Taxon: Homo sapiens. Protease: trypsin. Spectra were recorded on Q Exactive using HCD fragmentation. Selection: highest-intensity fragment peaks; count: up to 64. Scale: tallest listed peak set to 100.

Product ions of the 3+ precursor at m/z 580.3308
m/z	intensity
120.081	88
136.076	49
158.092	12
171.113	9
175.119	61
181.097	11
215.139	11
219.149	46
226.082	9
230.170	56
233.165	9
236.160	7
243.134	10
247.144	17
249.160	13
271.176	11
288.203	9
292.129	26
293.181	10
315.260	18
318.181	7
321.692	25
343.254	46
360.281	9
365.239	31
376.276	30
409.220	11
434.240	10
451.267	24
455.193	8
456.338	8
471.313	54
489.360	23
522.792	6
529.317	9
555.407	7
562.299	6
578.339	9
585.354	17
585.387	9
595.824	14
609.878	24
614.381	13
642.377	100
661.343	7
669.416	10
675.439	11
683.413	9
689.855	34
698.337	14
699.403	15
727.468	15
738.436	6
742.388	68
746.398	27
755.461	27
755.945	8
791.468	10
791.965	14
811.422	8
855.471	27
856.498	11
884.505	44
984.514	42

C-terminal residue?
R = arginine.

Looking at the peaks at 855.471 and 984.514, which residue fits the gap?
A gap of 129.043 fits glutamate (E), residue mass 129.043.

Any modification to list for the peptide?
Yes, the peptide has a TMT 6/10/11-plex tag on the N-terminus.

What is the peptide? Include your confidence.
1) (tmt)-LQNGLEIYQYLR: 90%

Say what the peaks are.
Y immonium (136.076) | y1-17 (158.092) | GL internal (171.113) | y1 (175.119) | LE-28 internal (215.139) | tag ion (230.170) | LE internal (243.134) | y2-17 (271.176) | y2 (288.203) | YQ internal (292.129) | a1 (315.260) | b1 (343.254) | y3-17 (434.240) | y3 (451.267) | YQY internal (455.193) | b2 (471.313) | y4-17 (562.299) | b3 (585.354) | a4 (614.381) | b4 (642.377) | y11-18^2 (689.855) | a5 (727.468) | b5-17 (738.436) | y5 (742.388) | b5 (755.461) | y6 (855.471) | b6 (884.505) | y7 (984.514)

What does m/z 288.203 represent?
The ion y2 accounts for m/z 288.203: the last 2 residues (LR), charge 1+.

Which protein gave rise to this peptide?
TBC1 domain family member 2A (TBC1D2, Q9BYX2), residues 839 to 850.

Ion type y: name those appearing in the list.
y1, y2, y3, y5, y6 and y7.